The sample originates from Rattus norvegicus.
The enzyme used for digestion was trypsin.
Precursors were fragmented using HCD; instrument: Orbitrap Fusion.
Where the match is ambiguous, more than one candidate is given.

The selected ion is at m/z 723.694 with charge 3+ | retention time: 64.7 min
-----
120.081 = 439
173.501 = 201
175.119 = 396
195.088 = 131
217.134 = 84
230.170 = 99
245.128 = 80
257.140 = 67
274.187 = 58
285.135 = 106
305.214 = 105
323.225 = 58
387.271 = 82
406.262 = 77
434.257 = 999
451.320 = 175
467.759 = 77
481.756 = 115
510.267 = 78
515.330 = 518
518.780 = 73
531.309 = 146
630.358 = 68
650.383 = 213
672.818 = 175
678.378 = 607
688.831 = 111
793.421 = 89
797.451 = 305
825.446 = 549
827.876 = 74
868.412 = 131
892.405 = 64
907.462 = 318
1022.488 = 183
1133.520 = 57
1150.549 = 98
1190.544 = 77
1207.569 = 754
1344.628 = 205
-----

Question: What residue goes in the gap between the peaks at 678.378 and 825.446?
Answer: The gap equals 147.068 and corresponds to phenylalanine (F), which has a residue mass of 147.068.

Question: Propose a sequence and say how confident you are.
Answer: [+304.2071]-EPFFHGQDNYDQLVR
How sure: 99%

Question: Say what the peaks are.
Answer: [(120.081, "imm. F"), (175.119, "y1"), (195.088, "int. HG"), (217.134, "int. PF-CO"), (245.128, "int. PF"), (257.140, "int. FH-CO"), (274.187, "y2"), (285.135, "int. FH"), (305.214, "intact tag"), (387.271, "y3"), (406.262, "a1"), (434.257, "b1"), (481.756, "b5^2"), (510.267, "b6^2"), (515.330, "y4"), (531.309, "b2"), (630.358, "y5"), (650.383, "a3"), (672.818, "y11^2"), (678.378, "b3"), (688.831, "b9^2"), (793.421, "y6"), (797.451, "a4"), (825.446, "b4"), (827.876, "b11^2"), (868.412, "y14^2"), (907.462, "y7"), (1022.488, "y8"), (1133.520, "y9-NH3"), (1150.549, "y9"), (1190.544, "y10-NH3"), (1207.569, "y10"), (1344.628, "y11")]